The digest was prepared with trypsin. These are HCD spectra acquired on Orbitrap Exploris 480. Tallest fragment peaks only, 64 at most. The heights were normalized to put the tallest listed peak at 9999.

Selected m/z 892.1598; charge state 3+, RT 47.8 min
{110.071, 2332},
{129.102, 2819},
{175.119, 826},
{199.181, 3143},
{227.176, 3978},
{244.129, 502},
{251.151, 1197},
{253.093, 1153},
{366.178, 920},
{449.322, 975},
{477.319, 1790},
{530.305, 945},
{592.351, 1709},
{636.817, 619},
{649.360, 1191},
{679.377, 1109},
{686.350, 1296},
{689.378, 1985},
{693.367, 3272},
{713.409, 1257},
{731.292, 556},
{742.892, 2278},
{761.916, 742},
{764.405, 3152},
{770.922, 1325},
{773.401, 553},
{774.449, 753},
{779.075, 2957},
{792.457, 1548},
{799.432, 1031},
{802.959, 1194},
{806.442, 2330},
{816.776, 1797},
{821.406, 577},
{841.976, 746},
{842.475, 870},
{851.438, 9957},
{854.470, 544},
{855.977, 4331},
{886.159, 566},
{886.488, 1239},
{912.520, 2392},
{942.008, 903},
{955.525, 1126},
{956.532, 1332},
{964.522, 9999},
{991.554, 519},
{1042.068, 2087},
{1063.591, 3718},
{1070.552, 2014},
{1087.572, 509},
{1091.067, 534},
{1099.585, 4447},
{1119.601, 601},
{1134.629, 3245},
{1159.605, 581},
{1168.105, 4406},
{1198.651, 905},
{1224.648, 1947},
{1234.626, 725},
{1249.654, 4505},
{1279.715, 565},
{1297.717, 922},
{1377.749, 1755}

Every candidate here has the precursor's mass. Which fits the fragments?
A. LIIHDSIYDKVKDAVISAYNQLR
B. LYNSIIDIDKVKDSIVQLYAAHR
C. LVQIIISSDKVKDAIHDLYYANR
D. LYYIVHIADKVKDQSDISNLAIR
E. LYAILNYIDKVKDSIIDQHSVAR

Candidate A, LIIHDSIYDKVKDAVISAYNQLR. Counting the matched b and y ions gives 33 for A, 1 for B, 1 for C, 1 for D and 3 for E.

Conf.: 99%
Peak identities: imm(H) = 110.071; y1 = 175.119; a2 = 199.181; b2 = 227.176; internal DK = 244.129; internal IH = 251.151; internal HD = 253.093; internal IHD = 366.178; a4 = 449.322; b4 = 477.319; y4 = 530.305; b5 = 592.351; b11^2+ = 649.360; b6 = 679.377; y12^2+ = 689.378; y5 = 693.367; b12^2+ = 713.409; b13-18^2+ = 761.916; y6 = 764.405; b13^2+ = 770.922; b7-18 = 774.449; y20^3+ = 779.075; b7 = 792.457; y14^2+ = 802.959; b14^2+ = 806.442; y7 = 851.438; b15^2+ = 855.977; precursor-18^3+ = 886.159; precursor-17^3+ = 886.488; b16^2+ = 912.520; y16^2+ = 942.008; b8 = 955.525; b8 isotope = 956.532; y8 = 964.522; b18^2+ = 991.554; y18^2+ = 1042.068; y9 = 1063.591; b9 = 1070.552; y19-17^2+ = 1091.067; y19^2+ = 1099.585; y10 = 1134.629; y20^2+ = 1168.105; b10 = 1198.651; y21^2+ = 1224.648; y11 = 1249.654; b11-18 = 1279.715; b11 = 1297.717; y12 = 1377.749